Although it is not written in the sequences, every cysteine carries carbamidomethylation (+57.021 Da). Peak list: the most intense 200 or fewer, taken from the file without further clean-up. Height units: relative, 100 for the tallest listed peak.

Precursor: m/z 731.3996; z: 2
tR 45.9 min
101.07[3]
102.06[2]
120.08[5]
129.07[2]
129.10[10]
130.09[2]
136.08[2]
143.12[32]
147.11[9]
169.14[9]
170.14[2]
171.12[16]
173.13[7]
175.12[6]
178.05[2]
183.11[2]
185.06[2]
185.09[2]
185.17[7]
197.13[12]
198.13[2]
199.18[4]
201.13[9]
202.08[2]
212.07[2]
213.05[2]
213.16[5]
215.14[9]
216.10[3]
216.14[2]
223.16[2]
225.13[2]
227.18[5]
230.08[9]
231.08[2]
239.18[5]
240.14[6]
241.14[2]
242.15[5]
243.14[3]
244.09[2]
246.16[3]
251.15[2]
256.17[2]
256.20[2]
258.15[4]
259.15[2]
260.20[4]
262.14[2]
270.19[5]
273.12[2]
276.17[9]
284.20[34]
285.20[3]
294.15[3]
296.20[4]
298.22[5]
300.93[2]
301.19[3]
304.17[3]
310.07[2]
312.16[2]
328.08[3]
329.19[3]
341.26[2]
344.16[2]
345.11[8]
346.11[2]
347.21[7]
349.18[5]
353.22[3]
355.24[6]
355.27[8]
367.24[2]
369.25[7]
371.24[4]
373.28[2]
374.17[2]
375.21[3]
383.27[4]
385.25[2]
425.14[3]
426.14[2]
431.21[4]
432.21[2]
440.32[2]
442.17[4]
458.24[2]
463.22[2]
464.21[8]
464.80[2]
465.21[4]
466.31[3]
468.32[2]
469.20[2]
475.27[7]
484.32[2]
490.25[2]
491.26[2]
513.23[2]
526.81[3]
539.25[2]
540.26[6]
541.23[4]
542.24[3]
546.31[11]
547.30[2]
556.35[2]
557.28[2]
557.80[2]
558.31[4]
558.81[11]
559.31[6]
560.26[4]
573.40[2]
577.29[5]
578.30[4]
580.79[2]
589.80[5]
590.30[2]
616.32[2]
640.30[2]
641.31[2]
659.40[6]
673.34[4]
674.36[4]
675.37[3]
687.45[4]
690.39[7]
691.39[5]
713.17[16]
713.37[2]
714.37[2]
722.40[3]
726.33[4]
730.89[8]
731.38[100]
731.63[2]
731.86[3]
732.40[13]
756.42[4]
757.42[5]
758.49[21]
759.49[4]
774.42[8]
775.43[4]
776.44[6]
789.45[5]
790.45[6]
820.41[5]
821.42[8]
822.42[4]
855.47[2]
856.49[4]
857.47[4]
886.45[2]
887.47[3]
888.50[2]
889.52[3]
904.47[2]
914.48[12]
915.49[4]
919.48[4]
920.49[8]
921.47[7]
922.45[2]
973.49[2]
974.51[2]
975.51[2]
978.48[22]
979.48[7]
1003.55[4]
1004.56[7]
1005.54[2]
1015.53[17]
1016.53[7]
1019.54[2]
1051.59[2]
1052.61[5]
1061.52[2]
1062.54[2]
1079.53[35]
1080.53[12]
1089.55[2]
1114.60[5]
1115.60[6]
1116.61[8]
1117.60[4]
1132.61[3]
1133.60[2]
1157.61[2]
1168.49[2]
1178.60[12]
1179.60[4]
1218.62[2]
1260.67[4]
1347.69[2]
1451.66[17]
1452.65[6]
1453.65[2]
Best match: LGIVTGM[+15.9949]DLAQATR
Confidence in the match: 0.99
Molecular formula: C61H108N18O21S
Calculated mass: 1460.7657 Da
Precursor mass error: +12.9 ppm
Bonds covered: 11 of 13
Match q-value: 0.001
Organism: Brochothrix thermosphacta
Neutral mass: 1460.785 Da
Peak annotations:
  175.12 y1+
  276.17 y2+
  347.21 y3+
  475.27 y4+
  546.31 y5+
  659.40 y6+
  774.42 y7+
  978.48 y9+
  1079.53 y10+
  540.26 y10++
  1178.60 y11+
  589.80 y11++
  171.12 b2+
  284.20 b3+
  383.27 b4+
  484.32 b5+
  259.15 y2-NH3+
  458.24 y4-NH3+
  756.42 y7-H2O+
  914.48 y9-CH4SO+
  1015.53 y10-CH4SO+
  1061.52 y10-H2O+
  1114.60 y11-CH4SO+
  580.79 y11-H2O++
  466.31 b5-H2O+
  1051.59 b11-CH4SO+
  143.12 a2+
  256.20 a3+
  355.27 a4+
  722.40 precursor-H2O++
  240.14 int(VTG-H2O)
  258.15 int(VTG)
  270.19 int(GIV)
  371.24 int(GIVT)
  101.07 imm. Q
  241.14 int(VTG-H2O) M+1
  285.20 b3+ M+1
  915.49 y9-CH4SO+ M+1
  979.48 y9+ M+1
  1016.53 y10-CH4SO+ M+1
  1080.53 y10+ M+1
  1115.60 y11-CH4SO+ M+1
  1116.61 y11-CH4SO+ M+2
  1117.60 y11-CH4SO+ M+3
  1179.60 y11+ M+1

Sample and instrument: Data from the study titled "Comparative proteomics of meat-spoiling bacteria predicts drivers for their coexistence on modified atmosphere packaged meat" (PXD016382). Sample conditions: material: bacterial cells; medium: meat simulation medium; time: exponential growth phase. Enzymatic digestion was performed using trypsin. Measured on Q Exactive HF-X (HCD).